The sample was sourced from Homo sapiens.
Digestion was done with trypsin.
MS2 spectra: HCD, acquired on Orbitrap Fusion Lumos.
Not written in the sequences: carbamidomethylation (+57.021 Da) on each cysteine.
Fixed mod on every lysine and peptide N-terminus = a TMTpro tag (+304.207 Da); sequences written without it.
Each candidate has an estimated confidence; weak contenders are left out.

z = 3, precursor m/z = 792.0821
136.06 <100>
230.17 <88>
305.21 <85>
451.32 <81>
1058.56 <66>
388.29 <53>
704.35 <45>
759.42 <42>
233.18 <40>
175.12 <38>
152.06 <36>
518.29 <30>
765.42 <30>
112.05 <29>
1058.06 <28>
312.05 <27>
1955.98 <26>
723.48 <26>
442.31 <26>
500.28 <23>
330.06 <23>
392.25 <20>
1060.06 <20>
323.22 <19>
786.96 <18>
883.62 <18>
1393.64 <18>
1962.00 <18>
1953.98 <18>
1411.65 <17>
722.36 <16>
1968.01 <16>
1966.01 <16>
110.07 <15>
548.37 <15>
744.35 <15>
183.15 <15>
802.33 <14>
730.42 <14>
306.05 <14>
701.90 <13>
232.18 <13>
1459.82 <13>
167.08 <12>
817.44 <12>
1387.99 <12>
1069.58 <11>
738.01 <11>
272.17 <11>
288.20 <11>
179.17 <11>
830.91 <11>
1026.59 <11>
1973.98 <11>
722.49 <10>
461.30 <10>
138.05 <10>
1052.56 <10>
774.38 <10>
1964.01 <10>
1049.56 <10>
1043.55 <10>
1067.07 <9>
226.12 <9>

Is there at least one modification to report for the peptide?
Yes: phosphorylation on S3.

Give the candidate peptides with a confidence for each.
SGS(+79.97)GEIGSETSDKK (98%)

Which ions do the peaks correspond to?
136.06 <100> none
230.17 <88> none
305.21 <85> intact tag
451.32 <81> y1+
1058.56 <66> none
388.29 <53> none
704.35 <45> b5-H3PO4+
759.42 <42> precursor-H3PO4+++
233.18 <40> none
175.12 <38> none
152.06 <36> none
518.29 <30> b3-H3PO4+
765.42 <30> none
112.05 <29> none
1058.06 <28> none
312.05 <27> none
1955.98 <26> none
723.48 <26> none
442.31 <26> y2++
500.28 <23> none
330.06 <23> none
392.25 <20> b1+
1060.06 <20> none
323.22 <19> none
786.96 <18> y9++
883.62 <18> y2+
1393.64 <18> b12-H3PO4+
1962.00 <18> none
1953.98 <18> none
1411.65 <17> none
722.36 <16> none
1968.01 <16> none
1966.01 <16> none
110.07 <15> none
548.37 <15> none
744.35 <15> none
183.15 <15> none
802.33 <14> b5+
730.42 <14> y8++
306.05 <14> none
701.90 <13> y7++
232.18 <13> none
1459.82 <13> y8+
167.08 <12> none
817.44 <12> b6-H3PO4+
1387.99 <12> none
1069.58 <11> none
738.01 <11> none
272.17 <11> none
288.20 <11> none
179.17 <11> none
830.91 <11> none
1026.59 <11> none
1973.98 <11> none
722.49 <10> none
461.30 <10> none
138.05 <10> none
1052.56 <10> none
774.38 <10> none
1964.01 <10> none
1049.56 <10> none
1043.55 <10> none
1067.07 <9> none
226.12 <9> none

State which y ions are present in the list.
y1, y2, y7, y8 and y9.

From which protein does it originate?
Bridge-like lipid transfer protein family member 3B (BLTP3B, A0JNW5), residues 987 to 1000.

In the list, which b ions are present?
b1 and b5.

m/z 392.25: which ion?
m/z 392.25: b1+, the first residue (S), charge 1+.